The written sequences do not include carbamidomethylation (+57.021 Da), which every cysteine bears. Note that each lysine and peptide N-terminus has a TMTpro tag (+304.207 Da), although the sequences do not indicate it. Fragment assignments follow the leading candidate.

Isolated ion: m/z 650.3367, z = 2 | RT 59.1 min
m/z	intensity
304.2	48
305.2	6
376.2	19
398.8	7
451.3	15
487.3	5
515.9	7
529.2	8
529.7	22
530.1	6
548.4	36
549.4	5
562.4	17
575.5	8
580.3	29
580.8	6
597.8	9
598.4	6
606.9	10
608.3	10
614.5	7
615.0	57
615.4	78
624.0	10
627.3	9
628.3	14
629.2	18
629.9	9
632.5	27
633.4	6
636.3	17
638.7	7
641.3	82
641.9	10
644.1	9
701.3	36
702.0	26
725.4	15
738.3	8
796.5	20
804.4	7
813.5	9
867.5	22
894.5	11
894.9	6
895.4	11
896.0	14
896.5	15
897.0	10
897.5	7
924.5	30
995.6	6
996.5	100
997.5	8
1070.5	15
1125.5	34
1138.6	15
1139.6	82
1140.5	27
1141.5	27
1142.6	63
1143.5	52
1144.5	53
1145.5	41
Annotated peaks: {"y2": 304.2, "b1": 376.2, "y4-NH3": 487.3, "b2": 562.4, "prec-H2O++": 641.3, "b3": 725.4, "y6": 738.3, "b4": 796.5, "b5": 867.5, "y7": 924.5, "b6": 996.5, "b6 13C": 997.5, "b7": 1125.5}
Best hit: AWYAAEER (99%)
Mods: only the fixed ones
Molecular formula: C53[13C]7H87N13[15N]2O17
Precursor error: +0.7 ppm
Neutral mass: 1298.659 Da
Stretches of unproven order: none

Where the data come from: The biological material was derived from Streptomyces formicae. Conditions of this sample: material: whole-cell biomass; medium: SFM agar; time: 5 days growth. Digestion enzyme: trypsin. Mass spectrometer: Orbitrap Eclipse. Fragmentation method: CID. Fragment tolerance: 0.5 m/z.